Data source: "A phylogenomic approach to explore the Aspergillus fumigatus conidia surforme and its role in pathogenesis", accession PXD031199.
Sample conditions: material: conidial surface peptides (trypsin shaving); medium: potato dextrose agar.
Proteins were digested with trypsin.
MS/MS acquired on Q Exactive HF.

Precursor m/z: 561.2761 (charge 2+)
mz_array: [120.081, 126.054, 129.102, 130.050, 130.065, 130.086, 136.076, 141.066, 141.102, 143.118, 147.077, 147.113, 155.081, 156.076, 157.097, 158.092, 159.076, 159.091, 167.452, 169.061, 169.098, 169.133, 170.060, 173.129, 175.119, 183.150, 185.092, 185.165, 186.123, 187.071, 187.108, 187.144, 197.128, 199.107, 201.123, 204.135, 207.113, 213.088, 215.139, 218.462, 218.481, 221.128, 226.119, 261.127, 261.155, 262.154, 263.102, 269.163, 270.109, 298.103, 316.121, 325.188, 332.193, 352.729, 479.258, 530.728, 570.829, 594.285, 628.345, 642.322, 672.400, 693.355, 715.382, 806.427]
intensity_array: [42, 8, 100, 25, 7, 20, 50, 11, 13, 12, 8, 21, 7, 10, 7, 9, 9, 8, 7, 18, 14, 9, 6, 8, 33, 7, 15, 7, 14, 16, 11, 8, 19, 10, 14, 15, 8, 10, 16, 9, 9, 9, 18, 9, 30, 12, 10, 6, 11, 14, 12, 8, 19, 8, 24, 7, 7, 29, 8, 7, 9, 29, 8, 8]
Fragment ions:
147.11  y1
204.14  y2
261.16  y3
332.19  y4
479.26  y5
594.29  y6
693.36  y7
806.43  y8
187.07  b2
129.10  y1-H2O
130.09  y1-NH3
186.12  y2-H2O
187.11  y2-NH3
169.06  b2-H2O
298.10  b3-H2O
159.08  a2
120.08  imm F
Ranking:
1. EGEIVDFAGGK	high
Elemental formula: C49H76N12O18; Theoretical neutral mass: 1120.5401 Da; Error: -2.1 ppm; Matched intensity: 44%; Protein match: SMP-30/Gluconolactonase/LRE-like region domain-containing protein (AFUA_8G01980, Q4WBE2); Location: 369-379; Measured neutral mass: 1120.538 Da; Cleavage: one end was not made by the enzyme